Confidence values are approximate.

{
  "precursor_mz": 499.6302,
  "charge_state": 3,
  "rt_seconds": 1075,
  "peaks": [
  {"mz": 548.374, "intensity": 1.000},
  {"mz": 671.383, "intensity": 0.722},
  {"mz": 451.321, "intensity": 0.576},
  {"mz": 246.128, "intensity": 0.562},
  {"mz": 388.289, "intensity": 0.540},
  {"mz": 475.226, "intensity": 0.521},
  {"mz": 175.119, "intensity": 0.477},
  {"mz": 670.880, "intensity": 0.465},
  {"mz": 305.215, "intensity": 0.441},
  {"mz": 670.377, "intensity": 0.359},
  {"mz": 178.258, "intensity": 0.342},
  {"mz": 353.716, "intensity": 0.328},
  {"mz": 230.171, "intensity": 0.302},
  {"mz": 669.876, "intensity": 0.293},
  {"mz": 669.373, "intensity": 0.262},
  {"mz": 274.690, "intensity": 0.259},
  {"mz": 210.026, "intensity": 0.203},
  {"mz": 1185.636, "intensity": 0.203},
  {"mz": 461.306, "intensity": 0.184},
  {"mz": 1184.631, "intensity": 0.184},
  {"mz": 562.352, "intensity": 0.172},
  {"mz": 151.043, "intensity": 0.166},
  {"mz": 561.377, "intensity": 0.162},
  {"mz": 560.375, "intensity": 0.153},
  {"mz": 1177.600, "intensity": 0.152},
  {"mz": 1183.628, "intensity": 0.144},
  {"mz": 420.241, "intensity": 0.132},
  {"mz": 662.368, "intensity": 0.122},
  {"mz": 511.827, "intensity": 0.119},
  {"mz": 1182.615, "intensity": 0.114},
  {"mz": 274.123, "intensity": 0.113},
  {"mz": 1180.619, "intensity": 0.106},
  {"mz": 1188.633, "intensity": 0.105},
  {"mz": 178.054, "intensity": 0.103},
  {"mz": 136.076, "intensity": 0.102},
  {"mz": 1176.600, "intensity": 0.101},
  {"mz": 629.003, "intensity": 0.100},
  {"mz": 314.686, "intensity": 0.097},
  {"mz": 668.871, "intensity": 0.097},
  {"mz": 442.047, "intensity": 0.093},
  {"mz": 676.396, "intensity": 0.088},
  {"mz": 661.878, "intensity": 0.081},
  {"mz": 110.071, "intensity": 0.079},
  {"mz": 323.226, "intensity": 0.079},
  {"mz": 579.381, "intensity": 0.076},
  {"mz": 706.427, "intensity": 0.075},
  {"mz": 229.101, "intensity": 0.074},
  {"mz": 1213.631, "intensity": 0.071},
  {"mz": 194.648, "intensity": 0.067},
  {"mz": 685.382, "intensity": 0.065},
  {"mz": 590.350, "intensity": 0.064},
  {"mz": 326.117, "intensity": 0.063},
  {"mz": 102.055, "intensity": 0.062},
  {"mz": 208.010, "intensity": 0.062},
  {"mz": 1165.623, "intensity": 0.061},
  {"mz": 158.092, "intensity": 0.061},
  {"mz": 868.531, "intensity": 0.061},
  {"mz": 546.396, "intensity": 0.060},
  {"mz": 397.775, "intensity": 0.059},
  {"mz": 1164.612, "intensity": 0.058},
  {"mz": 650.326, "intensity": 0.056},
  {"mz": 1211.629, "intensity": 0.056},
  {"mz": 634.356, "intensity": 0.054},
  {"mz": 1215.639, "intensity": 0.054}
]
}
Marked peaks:
y1 +K[TMTpro] 451.32
y2 +P 548.37
y2^2 274.69
b2 +C[Carbamidomethyl]L 274.12
b3 +K[TMTpro] 706.43
b3^2 353.72
a2 246.13
internal K[TMTpro]EN 676.40
imm(E) 102.06
intact tag 305.22
Peptide: C[Carbamidomethyl]LK[TMTpro]ENPK[TMTpro]
Estimated confidence: moderate
Could also be: nothing close

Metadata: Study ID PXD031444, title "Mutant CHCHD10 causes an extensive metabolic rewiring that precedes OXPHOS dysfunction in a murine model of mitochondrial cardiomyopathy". Sample: Mus musculus. Sample details: material: heart. The enzyme used for digestion was trypsin. The peptide ions were fragmented by HCD; the mass spectrometer was Orbitrap Fusion Lumos.